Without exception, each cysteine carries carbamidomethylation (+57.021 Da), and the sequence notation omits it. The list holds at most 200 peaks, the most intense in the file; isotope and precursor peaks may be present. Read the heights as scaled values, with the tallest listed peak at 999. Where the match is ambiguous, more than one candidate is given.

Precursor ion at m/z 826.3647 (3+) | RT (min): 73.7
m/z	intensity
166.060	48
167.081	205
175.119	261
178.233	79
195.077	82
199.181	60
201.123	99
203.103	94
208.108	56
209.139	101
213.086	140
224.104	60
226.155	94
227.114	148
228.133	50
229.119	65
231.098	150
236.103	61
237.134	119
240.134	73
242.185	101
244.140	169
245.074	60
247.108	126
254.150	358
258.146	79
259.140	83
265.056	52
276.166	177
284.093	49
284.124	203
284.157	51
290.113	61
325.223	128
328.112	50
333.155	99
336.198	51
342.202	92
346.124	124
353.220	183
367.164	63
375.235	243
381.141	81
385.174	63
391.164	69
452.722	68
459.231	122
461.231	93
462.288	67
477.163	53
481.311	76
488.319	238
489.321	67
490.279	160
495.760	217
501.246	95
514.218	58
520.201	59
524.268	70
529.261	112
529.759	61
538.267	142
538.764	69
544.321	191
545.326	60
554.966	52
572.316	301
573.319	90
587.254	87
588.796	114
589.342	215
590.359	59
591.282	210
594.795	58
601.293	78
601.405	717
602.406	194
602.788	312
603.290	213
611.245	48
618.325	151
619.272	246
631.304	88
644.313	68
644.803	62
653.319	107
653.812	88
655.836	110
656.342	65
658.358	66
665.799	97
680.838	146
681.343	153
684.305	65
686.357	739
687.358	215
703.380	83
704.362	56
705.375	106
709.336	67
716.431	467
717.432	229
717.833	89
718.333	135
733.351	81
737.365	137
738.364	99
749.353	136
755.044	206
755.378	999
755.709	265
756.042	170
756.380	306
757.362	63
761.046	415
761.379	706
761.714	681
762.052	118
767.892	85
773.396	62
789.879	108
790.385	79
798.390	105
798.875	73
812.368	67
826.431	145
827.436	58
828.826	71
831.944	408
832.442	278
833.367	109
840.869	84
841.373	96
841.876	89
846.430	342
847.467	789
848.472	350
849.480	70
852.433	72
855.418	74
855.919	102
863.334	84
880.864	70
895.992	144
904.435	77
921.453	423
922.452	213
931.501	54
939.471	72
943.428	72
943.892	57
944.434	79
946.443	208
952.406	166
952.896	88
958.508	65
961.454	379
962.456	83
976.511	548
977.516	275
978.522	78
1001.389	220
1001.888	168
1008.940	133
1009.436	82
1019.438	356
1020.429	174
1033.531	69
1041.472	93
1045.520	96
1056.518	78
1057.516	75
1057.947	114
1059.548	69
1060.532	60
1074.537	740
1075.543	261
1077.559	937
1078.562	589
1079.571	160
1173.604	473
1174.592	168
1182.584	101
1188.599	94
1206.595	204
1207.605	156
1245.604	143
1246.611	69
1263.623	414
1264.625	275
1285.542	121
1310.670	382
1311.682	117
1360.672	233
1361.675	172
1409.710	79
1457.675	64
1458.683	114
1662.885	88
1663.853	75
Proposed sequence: SRQSLNS[+79.9663]PS[+79.9663]PGETEMDLLVTR (99%)
Calculated mass: 2476.0706 Da; Precursor error: +0.7 ppm; Share of listed intensity explained: 40%; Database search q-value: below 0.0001
Explained peaks: 175.119 is y1, 227.114 is b2-NH3, 244.140 is b2, 259.140 is y2-NH3, 276.166 is y2, 284.124 is int. PGE, 342.202 is int. DLL, 375.235 is y3, 385.174 is int. PGET, 459.231 is b4, 477.163 is int. TEMD, 488.319 is y4, 489.321 is y4 isotope, 544.321 is a5, 545.326 is a5 isotope, 572.316 is b5, 573.319 is b5 isotope, 587.254 is b11-H3PO4(2+), 594.795 is y10-H2O(2+), 601.405 is y5, 602.406 is y5 isotope, 658.358 is a6, 680.838 is y12(2+), 681.343 is y12(2+) isotope, 686.357 is b6, 687.358 is b6 isotope, 716.431 is y6, 717.432 is y6 isotope, 755.378 is b7-H3PO4, 756.380 is b7-H3PO4 isotope, 847.467 is y7, 848.472 is y7 isotope, 849.480 is y7 2nd isotope, 852.433 is b8-H3PO4, 958.508 is y8-H2O, 976.511 is y8, 977.516 is y8 isotope, 978.522 is y8 2nd isotope, 1019.438 is b9-H3PO4, 1059.548 is y9-H2O, 1060.532 is y9-NH3, 1077.559 is y9, 1078.562 is y9 isotope, 1079.571 is y9 2nd isotope, 1188.599 is y10-H2O, 1206.595 is y10, 1207.605 is y10 isotope, 1245.604 is y11-H2O, 1246.611 is y11-H2O isotope, 1263.623 is y11, 1264.625 is y11 isotope, 1360.672 is y12, 1361.675 is y12 isotope

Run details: The sample was taken from Mus musculus. Experimental condition: strain: C57; material: sensorimotor cortex homogenate; treatment: alpha-synuclein preformed fibrils; time: 3 months post-injection; extract: phosphopeptide enrichment (PolyMAC). Digestion protease: trypsin. Acquisition: HCD on Orbitrap Fusion Lumos.